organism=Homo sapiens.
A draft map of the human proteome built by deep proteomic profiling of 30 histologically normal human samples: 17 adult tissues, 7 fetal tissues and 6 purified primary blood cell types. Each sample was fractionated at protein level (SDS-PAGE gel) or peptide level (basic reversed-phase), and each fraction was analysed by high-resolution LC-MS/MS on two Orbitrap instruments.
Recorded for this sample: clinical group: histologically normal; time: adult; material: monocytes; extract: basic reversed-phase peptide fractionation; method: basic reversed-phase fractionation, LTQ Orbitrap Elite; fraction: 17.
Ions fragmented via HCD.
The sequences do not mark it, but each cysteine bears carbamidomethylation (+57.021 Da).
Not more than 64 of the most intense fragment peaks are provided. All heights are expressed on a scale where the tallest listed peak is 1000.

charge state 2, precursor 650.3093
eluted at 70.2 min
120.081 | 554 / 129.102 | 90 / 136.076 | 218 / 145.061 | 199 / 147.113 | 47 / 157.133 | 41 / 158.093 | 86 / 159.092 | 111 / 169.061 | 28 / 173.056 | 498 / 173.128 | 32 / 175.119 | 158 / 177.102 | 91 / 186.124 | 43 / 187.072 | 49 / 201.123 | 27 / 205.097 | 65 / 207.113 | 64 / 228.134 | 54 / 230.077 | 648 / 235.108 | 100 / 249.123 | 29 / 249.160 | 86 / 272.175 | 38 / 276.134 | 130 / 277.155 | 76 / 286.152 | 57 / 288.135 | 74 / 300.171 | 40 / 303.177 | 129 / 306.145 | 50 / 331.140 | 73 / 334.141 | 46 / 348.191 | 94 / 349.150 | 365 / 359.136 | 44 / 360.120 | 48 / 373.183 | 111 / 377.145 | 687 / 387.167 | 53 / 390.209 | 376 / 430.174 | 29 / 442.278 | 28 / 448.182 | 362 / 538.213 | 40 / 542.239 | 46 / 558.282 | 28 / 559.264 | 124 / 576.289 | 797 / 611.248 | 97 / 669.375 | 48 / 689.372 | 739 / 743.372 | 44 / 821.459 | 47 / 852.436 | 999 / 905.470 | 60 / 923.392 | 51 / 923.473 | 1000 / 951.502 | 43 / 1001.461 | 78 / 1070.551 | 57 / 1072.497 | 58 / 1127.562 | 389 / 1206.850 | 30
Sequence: [+43.0058]-EGFAYLWSGAR
Probability: 0.99
Elemental formula: C60H82N16O17
Monoisotopic mass: 1298.6044 Da
Bond coverage: 9 of 10
Source protein: Heterogeneous nuclear ribonucleoprotein U-like protein 1 (HNRNPUL1, Q9BUJ2)
Precursor neutral mass: 1298.604 Da
Order not fixed by the main ion series: G9-A10
Annotation: 120.081 imm(F), 136.076 imm(Y), 145.061 a1, 158.093 y1-NH3, 159.092 imm(W), 173.056 b1, 175.119 y1, 177.102 int(GF-CO), 205.097 int(GF), 207.113 int(AY-CO), 230.077 b2, 235.108 int(AY), 249.160 int(YL-CO), 272.175 int(LW-CO), 276.134 int(GFA), 277.155 int(YL), 286.152 y3-NH3, 300.171 int(LW), 303.177 y3, 331.140 int(WSG), 348.191 int(AYL), 349.150 a3, 359.136 b3-H2O, 373.183 y4-NH3, 377.145 b3, 390.209 y4, 430.174 b4-H2O, 448.182 b4, 558.282 y5-H2O, 559.264 y5-NH3, 576.289 y5, 611.248 b5, 689.372 y6, 852.436 y7, 905.470 y8-H2O, 923.473 y8, 1070.551 y9, 1127.562 y10